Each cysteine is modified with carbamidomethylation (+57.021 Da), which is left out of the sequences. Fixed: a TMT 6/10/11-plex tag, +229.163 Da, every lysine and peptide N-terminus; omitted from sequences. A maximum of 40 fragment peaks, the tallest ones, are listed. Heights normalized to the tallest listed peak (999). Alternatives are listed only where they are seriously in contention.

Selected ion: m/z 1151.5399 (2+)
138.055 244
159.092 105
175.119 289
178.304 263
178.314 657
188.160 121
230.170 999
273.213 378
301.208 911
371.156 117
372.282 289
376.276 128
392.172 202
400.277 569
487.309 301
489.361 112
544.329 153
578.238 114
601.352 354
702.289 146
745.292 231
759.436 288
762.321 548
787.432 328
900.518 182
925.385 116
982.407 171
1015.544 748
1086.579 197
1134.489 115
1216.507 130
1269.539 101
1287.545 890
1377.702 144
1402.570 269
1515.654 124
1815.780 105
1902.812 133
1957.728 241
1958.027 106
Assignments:
imm. W: 159.092
y1: 175.119
whole tag: 230.170
a1: 273.213
b1: 301.208
PSGE internal: 371.156
a2: 372.282
y3: 392.172
b2: 400.277
b3: 487.309
b4: 544.329
y5: 578.238
b5: 601.352
y7-NH3: 745.292
a6: 759.436
y7: 762.321
b6: 787.432
b7: 900.518
y8: 925.385
y9: 982.407
b8: 1015.544
b9: 1086.579
y11: 1216.507
y12-H2O: 1269.539
y12: 1287.545
b12: 1377.702
y13: 1402.570
y14: 1515.654
y17: 1815.780
y18: 1902.812
Candidate: AVSGGWLDASFGYPSGECGR, confident
Mods: only the fixed ones; Formula: C98[13C]4H149N26[15N]O32S; Theoretical neutral mass: 2301.0687 Da; Error: -1.5 ppm; Share of listed intensity explained: 82%; Bonds covered: 15 of 19; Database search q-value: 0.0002; Observed mass: 2301.065 Da; Order not fixed by the main ion series: S10-F11, P14-S15, G16-E17, C18-G19

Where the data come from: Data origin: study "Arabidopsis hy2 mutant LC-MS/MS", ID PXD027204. The biological material was derived from Arabidopsis thaliana. Sample conditions: strain: Col-4; material: seedlings; genotype: wild type; medium: half-strength Murashige and Skoog, 1% sucrose, agar; fraction: 5. Digested with trypsin. The mass spectrometer used was Orbitrap Fusion Lumos, with HCD as the fragmentation method.